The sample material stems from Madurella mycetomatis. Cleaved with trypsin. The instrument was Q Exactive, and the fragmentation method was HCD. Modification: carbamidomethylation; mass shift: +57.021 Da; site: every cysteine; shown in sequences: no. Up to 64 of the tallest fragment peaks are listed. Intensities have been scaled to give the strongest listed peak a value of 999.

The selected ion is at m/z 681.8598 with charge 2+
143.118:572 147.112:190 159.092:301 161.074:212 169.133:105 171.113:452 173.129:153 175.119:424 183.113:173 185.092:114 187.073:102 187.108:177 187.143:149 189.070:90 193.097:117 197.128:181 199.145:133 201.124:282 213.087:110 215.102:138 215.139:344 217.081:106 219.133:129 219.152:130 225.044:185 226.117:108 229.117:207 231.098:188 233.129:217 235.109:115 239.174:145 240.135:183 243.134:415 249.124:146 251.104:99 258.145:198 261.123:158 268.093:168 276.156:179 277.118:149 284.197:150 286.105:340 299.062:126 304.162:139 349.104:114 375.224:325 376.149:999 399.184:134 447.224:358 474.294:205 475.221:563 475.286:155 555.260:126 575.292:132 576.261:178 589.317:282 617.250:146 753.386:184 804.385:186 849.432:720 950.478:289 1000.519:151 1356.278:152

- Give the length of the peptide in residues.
  Its length is 12 residues.

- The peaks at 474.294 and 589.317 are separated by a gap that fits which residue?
  Delta = 115.023; match: aspartate (D) (residue mass 115.027).

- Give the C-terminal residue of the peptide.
  Residue: lysine (K).

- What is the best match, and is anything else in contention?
  GLLETPYDVVEK - firm

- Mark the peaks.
    143.118 a2
  147.112 y1
  171.113 b2
  258.145 y2-H2O
  276.156 y2
  284.197 b3
  375.224 y3
  376.149 int(PYD)
  474.294 y4
  475.221 int(PYDV)
  589.317 y5
  849.432 y7
  950.478 y8

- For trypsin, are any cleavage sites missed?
  Zero missed sites.